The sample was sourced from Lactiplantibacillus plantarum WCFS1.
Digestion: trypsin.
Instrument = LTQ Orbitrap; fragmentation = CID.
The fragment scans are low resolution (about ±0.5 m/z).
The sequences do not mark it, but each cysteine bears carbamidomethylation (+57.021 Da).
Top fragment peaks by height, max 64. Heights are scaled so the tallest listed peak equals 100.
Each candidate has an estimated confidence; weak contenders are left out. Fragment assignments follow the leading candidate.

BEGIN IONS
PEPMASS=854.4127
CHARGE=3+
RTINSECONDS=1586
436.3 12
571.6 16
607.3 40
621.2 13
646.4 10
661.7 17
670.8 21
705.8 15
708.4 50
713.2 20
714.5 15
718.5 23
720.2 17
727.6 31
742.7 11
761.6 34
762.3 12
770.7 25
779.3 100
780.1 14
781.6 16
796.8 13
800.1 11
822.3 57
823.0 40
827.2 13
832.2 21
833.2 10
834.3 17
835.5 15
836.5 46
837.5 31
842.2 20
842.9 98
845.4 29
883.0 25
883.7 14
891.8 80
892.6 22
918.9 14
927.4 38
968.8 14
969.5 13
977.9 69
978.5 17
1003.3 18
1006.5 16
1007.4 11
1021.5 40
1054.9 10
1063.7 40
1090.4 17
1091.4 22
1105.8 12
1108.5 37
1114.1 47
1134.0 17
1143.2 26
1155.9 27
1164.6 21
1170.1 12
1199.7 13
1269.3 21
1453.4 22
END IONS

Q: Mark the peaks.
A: {"y4": 436.3, "y6": 607.3, "y7": 708.4, "y8": 779.3, "y11": 1021.5, "y12": 1108.5, "y23 2+": 1143.2, "y24 2+": 1199.7, "b12 2+": 670.8, "b13 2+": 727.6, "b17 2+": 891.8, "b18 2+": 927.4, "b19 2+": 977.9, "b20 2+": 1006.5, "b21 2+": 1063.7, "b22 2+": 1114.1, "b23 2+": 1164.6, "b13-H2O 2+": 718.5, "b17-H2O 2+": 883.0}

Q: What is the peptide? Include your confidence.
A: YLSYSGAQHYVAISGNAATGNTTSK (almost certain, 99%)